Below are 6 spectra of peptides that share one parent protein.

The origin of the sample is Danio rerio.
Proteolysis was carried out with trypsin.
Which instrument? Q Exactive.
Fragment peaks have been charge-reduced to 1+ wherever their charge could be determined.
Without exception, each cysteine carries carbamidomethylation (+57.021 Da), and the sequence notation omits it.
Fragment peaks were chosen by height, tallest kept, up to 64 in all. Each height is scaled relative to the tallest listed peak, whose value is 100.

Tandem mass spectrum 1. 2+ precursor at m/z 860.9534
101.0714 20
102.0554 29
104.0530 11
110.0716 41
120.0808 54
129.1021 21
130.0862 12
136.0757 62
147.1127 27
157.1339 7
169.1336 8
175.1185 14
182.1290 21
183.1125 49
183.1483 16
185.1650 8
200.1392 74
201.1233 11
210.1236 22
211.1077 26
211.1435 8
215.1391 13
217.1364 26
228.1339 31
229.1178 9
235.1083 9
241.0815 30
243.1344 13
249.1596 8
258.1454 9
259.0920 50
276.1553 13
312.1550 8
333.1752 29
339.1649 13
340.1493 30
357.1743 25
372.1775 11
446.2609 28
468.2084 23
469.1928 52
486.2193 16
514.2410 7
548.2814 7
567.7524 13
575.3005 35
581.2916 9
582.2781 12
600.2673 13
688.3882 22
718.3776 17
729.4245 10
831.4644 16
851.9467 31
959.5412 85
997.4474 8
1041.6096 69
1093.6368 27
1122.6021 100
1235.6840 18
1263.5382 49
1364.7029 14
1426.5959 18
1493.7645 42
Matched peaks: 147.1127 y1, 276.1553 y2, 333.1752 y3, 446.2609 y4, 575.3005 y5, 688.3882 y6, 959.5412 y9, 1122.6021 y10, 1235.6840 y11, 1493.7645 y13, 228.1339 b2, 357.1743 b3, 486.2193 b4, 129.1021 y1-H2O, 130.0862 y1-NH3, 258.1454 y2-H2O, 210.1236 b2-H2O, 211.1077 b2-NH3, 339.1649 b3-H2O, 340.1493 b3-NH3, 468.2084 b4-H2O, 469.1928 b4-NH3, 581.2916 b5-H2O, 582.2781 b5-NH3, 101.0714 a1, 200.1392 a2, 851.9467 parent-H2O(2+), 201.1233 internal-VE-CO, 215.1391 internal-TL, 229.1178 internal-VE, 241.0815 internal-EE-H2O, 243.1344 internal-EL, 259.0920 internal-EE, 372.1775 internal-EEL, 102.0554 immonium E, 136.0757 immonium Y
Likeliest peptide: QVEELYGTLLELGEK
Assignment confidence: 99%

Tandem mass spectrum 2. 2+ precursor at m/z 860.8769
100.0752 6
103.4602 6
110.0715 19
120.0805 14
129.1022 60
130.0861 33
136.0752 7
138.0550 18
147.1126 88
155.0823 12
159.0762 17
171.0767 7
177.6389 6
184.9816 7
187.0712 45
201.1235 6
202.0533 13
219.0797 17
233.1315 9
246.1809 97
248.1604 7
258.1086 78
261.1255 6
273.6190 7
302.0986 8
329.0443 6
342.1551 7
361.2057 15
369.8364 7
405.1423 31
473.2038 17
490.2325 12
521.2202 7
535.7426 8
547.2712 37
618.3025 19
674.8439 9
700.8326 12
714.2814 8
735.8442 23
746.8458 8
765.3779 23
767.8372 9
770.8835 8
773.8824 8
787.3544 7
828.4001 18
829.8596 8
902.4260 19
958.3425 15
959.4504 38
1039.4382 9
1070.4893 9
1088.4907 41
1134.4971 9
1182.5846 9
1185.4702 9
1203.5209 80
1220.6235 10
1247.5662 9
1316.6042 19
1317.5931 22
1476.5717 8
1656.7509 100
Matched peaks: 147.1126 y1, 246.1809 y2, 361.2057 y3, 547.2712 y5, 618.3025 y6, 765.3779 y7, 902.4260 y8, 959.4504 y9, 1088.4907 y10, 1203.5209 y11, 1316.6042 y12, 767.8372 y14(2+), 187.0712 b2, 258.1086 b3, 405.1423 b4, 129.1022 y1-H2O, 130.0861 y1-NH3, 1070.4893 y10-H2O, 535.7426 y10-H2O(2+), 735.8442 y14-CH4SO(2+), 1039.4382 b10-CH4SO, 159.0762 a2, 219.0797 internal-AM[+15.9949], 233.1315 internal-M[+15.9949]I-CO, 261.1255 internal-M[+15.9949]I, 302.0986 internal-DEG, 342.1551 internal-GHF, 110.0715 immonium H, 120.0805 immonium F
Likeliest peptide: GEAM[+15.9949]IDEGHFAGEDVK
Assignment confidence: 99%

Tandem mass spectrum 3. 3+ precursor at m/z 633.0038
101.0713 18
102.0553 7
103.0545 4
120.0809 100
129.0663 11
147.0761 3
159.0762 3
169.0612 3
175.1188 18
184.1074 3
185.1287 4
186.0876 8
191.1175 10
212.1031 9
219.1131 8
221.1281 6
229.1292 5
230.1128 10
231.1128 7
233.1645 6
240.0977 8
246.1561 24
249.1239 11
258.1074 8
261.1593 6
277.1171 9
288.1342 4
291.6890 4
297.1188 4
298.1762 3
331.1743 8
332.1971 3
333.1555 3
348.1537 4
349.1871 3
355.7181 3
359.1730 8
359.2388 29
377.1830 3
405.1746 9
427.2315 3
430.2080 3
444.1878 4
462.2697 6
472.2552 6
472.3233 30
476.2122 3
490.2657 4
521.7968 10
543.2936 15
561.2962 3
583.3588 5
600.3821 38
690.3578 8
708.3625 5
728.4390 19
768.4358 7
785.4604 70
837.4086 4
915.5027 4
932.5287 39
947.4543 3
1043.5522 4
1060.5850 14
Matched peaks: 175.1188 y1, 246.1561 y2, 359.2388 y3, 472.3233 y4, 600.3821 y5, 728.4390 y6, 785.4604 y7, 932.5287 y8, 1060.5850 y9, 129.0663 b2, 230.1128 b3, 377.1830 b4, 490.2657 b5, 561.2962 b6, 708.3625 b7, 837.4086 b8, 229.1292 y2-NH3, 583.3588 y5-NH3, 768.4358 y7-NH3, 915.5027 y8-NH3, 1043.5522 y9-NH3, 212.1031 b3-H2O, 359.1730 b4-H2O, 472.2552 b5-H2O, 543.2936 b6-H2O, 690.3578 b7-H2O, 947.4543 b9-H2O, 101.0713 a2, 349.1871 a4, 462.2697 a5, 159.0762 internal-GT, 185.1287 internal-LA, 186.0876 internal-GQ, 191.1175 internal-AF-CO, 219.1131 internal-AF, 221.1281 internal-TF-CO, 231.1128 internal-TF-H2O, 233.1645 internal-FL-CO, 240.0977 internal-EQ-H2O, 249.1239 internal-TF, 258.1074 internal-EQ, 261.1593 internal-FL, 277.1171 internal-FE, 332.1971 internal-FLA, 333.1555 internal-QFG, 348.1537 internal-AFE, 405.1746 internal-FEQ, 427.2315 internal-GQQL, 476.2122 internal-AFEQ, 102.0553 immonium E, 120.0809 immonium F
Likeliest peptide: AGTFLAFEQFGQQLLAR
Assignment confidence: 99%

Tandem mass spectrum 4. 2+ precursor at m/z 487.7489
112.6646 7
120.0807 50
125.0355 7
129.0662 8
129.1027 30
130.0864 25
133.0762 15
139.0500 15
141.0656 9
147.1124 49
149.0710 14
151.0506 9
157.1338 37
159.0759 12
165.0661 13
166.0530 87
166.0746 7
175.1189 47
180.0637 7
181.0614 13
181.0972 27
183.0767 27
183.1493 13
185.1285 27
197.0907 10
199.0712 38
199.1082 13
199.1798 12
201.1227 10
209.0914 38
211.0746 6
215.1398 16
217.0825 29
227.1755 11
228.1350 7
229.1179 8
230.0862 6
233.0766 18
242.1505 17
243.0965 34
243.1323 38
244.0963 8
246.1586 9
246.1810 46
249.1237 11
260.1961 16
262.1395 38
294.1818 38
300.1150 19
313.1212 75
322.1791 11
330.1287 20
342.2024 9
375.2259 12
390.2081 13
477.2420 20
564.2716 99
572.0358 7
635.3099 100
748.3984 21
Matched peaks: 175.1189 y1, 390.2081 y3, 477.2420 y4, 564.2716 y5, 635.3099 y6, 748.3984 y7, 209.0914 b2-H2O, 322.1791 b3-H2O, 199.1082 a2
Likeliest peptide: EPIASSTNR
Assignment confidence: 99%

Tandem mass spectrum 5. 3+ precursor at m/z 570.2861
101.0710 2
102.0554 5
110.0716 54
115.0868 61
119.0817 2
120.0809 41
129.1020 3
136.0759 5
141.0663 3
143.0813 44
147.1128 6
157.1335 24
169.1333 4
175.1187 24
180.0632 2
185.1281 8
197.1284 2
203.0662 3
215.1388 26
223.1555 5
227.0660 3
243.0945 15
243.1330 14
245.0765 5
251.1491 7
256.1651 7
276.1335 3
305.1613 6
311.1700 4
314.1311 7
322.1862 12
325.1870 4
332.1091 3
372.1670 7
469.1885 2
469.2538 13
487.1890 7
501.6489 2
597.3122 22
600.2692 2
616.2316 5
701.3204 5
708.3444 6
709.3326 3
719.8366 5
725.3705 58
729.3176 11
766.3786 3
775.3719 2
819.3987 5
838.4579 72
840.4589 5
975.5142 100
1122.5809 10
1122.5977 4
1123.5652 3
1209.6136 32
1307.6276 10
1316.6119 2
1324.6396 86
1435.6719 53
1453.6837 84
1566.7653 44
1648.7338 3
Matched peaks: 175.1187 y1, 322.1862 y2, 469.2538 y3, 597.3122 y4, 725.3705 y5, 838.4579 y6, 975.5142 y7, 1122.5809 y8, 1209.6136 y9, 1324.6396 y10, 1453.6837 y11, 1566.7653 y12, 819.3987 y13(2+), 143.0813 b2, 256.1651 b3, 305.1613 y2-NH3, 708.3444 y5-NH3, 1435.6719 y11-H2O, 775.3719 y12-NH3(2+), 115.0868 a2, 157.1335 internal-AL-CO, 185.1281 internal-AL, 203.0662 internal-DS, 215.1388 internal-LE-CO, 223.1555 internal-HL-CO, 227.0660 internal-ED-H2O, 243.1330 internal-LE, 245.0765 internal-ED, 251.1491 internal-HL, 276.1335 internal-QF, 332.1091 internal-EDS, 372.1670 internal-SFH, 487.1890 internal-DSFH, 101.0710 immonium Q, 102.0554 immonium E, 110.0716 immonium H, 120.0809 immonium F
Likeliest peptide: AALEDSFHLQQFFR
Assignment confidence: 99%

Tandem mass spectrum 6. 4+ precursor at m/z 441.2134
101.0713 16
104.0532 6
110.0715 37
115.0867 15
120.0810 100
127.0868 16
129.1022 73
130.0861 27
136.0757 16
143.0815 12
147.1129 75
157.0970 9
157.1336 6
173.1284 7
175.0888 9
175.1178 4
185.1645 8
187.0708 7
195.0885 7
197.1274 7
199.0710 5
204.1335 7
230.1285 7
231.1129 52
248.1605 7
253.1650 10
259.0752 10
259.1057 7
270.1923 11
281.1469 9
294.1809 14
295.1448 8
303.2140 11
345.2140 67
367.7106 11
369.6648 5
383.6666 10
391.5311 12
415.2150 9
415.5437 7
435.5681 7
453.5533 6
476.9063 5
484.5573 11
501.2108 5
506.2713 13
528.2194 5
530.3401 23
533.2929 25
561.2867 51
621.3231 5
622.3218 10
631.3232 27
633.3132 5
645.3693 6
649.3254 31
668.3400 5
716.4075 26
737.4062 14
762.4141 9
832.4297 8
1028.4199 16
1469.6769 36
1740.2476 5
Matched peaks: 147.1129 y1, 303.2140 y2, 530.3401 y4, 645.3693 y5, 716.4075 y6, 391.5311 y10(3+), 622.3218 y11(2+), 415.2150 y11(3+), 453.5533 y12(3+), 129.1022 y1-H2O, 130.0861 y1-NH3, 1469.6769 y13-NH3, 259.1057 b2-NH3, 501.2108 b4-H2O, 383.6666 b7-H2O(2+), 1028.4199 b9-H2O, 101.0713 a1, 110.0715 immonium H, 120.0810 immonium F
Likeliest peptide: QFQDAGHFDADNIRK
Assignment confidence: 99%

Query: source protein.
Spectrin alpha chain, non-erythrocytic 1 (sptan1, A0A8M9PQF2).